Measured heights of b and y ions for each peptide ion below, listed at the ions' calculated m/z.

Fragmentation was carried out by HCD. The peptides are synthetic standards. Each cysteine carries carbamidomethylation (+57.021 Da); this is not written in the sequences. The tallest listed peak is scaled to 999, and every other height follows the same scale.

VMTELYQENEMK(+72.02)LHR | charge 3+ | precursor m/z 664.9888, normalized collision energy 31
175.119 670 y1
231.116 579 b2
312.178 409 y2
332.164 76 b3
425.262 353 y3
461.206 85 b4
564.777 999 y8++
574.291 18 b5
625.378 261 y4
628.806 101 y9++
710.338 354 y10++
756.419 236 y5
766.880 359 y11++
831.401 63 y12++
865.412 93 b7
881.925 443 y13++
885.461 120 y6
947.445 4 y14++
994.455 4 b8
999.504 450 y7
1108.498 23 b9
1128.547 577 y8
1256.605 269 y9
1419.669 112 y10
1532.753 69 y11

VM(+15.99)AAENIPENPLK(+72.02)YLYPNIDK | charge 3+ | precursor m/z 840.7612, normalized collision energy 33
147.113 96 y1
247.111 108 b2
262.140 120 y2
318.148 105 b3
375.224 99 y3
389.185 99 b4
489.267 60 y4
518.228 83 b5
586.320 999 y5
613.327 19 y9++
632.271 162 b6
718.395 64 y11++
745.355 582 b7
749.383 531 y6
862.467 231 y7
886.450 23 b15++
971.450 16 b9
1025.530 465 y8
1073.530 22 b18++
1085.493 120 b10
1225.646 254 y9
1295.630 47 b12
1338.730 31 y10
1435.783 109 y11
1495.746 17 b13
1549.826 16 y12
1775.921 21 y14

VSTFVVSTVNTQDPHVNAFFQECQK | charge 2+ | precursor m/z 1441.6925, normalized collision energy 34
147.113 272 y1
435.224 926 b4
534.292 632 b5
839.372 470 y6
1171.520 463 y9
1504.700 999 y12

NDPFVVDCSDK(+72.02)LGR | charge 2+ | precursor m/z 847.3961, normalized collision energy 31
175.119 884 y1
230.077 441 b2
232.140 600 y2
327.130 999 b3
474.198 548 b4
545.341 410 y4
561.266 8 y9++
573.267 892 b5
660.367 34 y5
672.335 217 b6
747.400 528 y6

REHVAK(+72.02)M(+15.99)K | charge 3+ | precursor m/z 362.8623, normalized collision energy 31
147.113 72 y1
212.109 290 b3++
261.643 147 b4++
283.154 26 y4++
286.151 131 b2
294.148 80 y2
297.161 32 b5++
332.689 37 y5++
397.219 80 b6++
423.210 999 b3
494.264 135 y3
522.278 44 b4
565.301 233 y4
593.315 39 b5
664.370 17 y5
793.432 7 b6
930.471 4 y7